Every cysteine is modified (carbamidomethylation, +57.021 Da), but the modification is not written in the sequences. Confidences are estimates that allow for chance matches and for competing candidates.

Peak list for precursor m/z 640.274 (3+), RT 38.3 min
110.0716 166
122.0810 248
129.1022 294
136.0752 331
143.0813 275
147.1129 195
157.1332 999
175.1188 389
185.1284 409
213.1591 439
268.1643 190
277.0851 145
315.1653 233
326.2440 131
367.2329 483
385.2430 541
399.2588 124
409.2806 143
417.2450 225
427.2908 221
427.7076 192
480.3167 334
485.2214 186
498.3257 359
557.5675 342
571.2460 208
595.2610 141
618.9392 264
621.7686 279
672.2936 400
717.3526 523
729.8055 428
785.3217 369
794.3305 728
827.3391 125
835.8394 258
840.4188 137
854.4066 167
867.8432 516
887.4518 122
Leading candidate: ALM[+15.9949]EDTTGDDHGAGDLER
P(correct): 99%
Modifications: oxidation on M3
Chemical formula: C75H119N23O34S
Calculated monoisotopic mass: 1917.8010 Da
Matched intensity: 55%
Species: Marchantia polymorpha
Measured neutral mass: 1917.800 Da
Order not shown by the fragments: A1-L2, G8-D9, G12-D15, L16-E17
Peak assignments:
mz,ion
175.12,y1
417.25,y3
717.35,y7
854.41,y8
427.71,y8^2
485.22,y9^2
571.25,y11^2
621.77,y12^2
672.29,y13^2
729.81,y14^2
794.33,y15^2
867.84,y16^2
185.13,b2
785.32,y15-H2O^2
268.16,b3-CH4SO
157.13,a2
618.94,precursor-CH4SO^3
277.09,int. M[+15.9949]E
110.07,imm H

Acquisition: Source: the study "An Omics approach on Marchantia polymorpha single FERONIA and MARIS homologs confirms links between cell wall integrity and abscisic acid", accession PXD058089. Organism(s): Marchantia polymorpha. Recorded for this sample: run type: fraction series; material: thallus with rhizoids; pooled conditions: Tak-1, Tak-2, Mpfer-1, Mpmri-1; extract: strong cation exchange fractionation; fraction: SCX fraction 5. Cleavage enzyme: trypsin. Note that the data were acquired on Q Exactive Plus with HCD fragmentation.